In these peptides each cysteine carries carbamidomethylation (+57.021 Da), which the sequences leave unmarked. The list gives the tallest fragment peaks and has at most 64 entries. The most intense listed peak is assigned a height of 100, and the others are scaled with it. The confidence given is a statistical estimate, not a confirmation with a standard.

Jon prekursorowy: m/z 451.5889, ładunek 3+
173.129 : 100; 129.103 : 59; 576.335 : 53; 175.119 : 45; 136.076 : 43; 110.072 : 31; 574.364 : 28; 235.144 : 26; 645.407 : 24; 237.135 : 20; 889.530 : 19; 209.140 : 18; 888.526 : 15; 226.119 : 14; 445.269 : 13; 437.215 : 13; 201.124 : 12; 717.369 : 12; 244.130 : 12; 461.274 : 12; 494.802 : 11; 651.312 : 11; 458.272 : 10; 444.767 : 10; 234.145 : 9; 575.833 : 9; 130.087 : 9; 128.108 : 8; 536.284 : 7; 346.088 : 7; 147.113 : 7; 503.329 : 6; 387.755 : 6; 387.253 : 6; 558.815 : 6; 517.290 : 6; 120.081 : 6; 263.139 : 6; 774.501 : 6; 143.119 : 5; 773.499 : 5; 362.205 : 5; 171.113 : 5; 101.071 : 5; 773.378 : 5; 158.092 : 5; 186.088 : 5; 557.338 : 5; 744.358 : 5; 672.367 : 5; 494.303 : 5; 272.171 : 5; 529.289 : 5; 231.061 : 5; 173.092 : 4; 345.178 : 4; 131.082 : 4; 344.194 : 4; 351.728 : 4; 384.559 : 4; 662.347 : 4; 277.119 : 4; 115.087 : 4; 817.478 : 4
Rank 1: HVAEVDKLVQSK - firm
Chemical formula: C59H101N17O19 | Calculated mass: 1351.7460 Da | Explained intensity: 31% | Backbone bonds with an ion: 9 of 11 | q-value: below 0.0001 | Measured neutral mass: 1351.745 Da | Stretches of unproven order: H1-V2, A3-E4
Annotation: 101.071 is immonium Q; 110.072 is immonium H; 129.103 is y1-H2O; 130.087 is y1-NH3; 147.113 is y1; 173.092 is y3-NH3^2; 209.140 is a2; 234.145 is y2; 237.135 is b2; 344.194 is y3-H2O; 345.178 is y3-NH3; 351.728 is y6^2; 362.205 is y3; 437.215 is b4; 461.274 is y4; 536.284 is b5; 558.815 is y10^2; 574.364 is y5; 651.312 is b6; 817.478 is y7
Another precursor seems to contribute: SIYVDKAASLKR/3 at m/z 450.93, with 175.119 is y1; 201.124 is b2; 503.329 is y4; 645.407 is y6; 773.499 is y7; 888.526 is y8

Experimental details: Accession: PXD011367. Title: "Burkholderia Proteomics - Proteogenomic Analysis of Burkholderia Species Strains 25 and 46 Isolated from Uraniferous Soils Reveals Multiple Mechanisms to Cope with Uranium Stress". The sample originates from Burkholderia sp. H5.7(2011). Two Burkholderia strains isolated from uranium-contaminated soil were grown in microcosms with or without uranyl nitrate to study how they cope with uranium stress. Cell proteomes from treated and untreated cultures at day 1, the time of maximum uranium depletion, were compared by label-free shotgun proteomics alongside genome sequencing. The sample: strain: SRS-46; genome: SAMN08567954; material: cells; treatment: untreated (no uranium); dose: 0 µM uranium; time: 1 day; medium: 4 M medium with 0.04% yeast extract. Enzyme used for proteolysis: trypsin. The instrument used was Q Exactive.